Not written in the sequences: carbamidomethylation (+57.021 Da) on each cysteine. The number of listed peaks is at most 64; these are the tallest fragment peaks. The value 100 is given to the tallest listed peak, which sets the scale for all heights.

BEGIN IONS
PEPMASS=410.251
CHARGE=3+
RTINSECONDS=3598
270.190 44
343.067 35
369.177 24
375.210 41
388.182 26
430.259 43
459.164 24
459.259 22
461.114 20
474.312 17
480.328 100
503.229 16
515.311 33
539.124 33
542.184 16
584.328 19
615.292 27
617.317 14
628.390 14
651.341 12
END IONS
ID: LRPIFEAIAAK
Assignment confidence: 60%
Other possibilities: anything else - 40%
Peak annotations:
  270.190 b2
  375.210 y7 2+
  480.328 b4

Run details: This one is from Flavobacterium johnsoniae. Digestion enzyme: trypsin. Acquisition was done on timsTOF Pro.